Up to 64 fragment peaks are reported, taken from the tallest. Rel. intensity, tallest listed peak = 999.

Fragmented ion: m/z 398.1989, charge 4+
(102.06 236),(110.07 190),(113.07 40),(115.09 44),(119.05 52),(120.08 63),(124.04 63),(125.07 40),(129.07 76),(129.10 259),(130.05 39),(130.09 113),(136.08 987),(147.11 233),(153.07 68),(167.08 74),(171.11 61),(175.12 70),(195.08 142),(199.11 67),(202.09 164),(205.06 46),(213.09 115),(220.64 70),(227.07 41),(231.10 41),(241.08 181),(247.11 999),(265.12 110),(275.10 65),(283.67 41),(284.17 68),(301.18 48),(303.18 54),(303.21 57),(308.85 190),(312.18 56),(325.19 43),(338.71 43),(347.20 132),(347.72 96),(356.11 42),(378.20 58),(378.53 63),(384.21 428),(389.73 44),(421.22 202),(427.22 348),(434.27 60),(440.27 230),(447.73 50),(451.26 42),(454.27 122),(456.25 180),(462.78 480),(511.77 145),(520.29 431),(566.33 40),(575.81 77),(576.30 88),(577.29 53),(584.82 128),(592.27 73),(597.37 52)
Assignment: EYEEDGARSIHRK
Match confidence: 70%
Measured neutral mass: 1588.766 Da
Assigned peaks: 102.06 a1 | 110.07 immonium H | 129.07 int GA | 129.10 y1-H2O | 130.09 y1-NH3 | 136.08 immonium Y | 147.11 y1 | 220.64 y3^2 | 265.12 a2 | 275.10 b2-H2O | 303.21 y2 | 308.85 y8^3 | 347.20 y9^3 | 434.27 y7^2 | 440.27 y3 | 454.27 y8-NH3^2 | 462.78 y8^2 | 520.29 y9^2 | 575.81 y10-H2O^2 | 576.30 y10-NH3^2 | 584.82 y10^2

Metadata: The sample was taken from Homo sapiens. Conditions of this sample: method: Q Exactive, LC-MS/MS. Digestion enzyme: trypsin. Note that fragmentation was by HCD.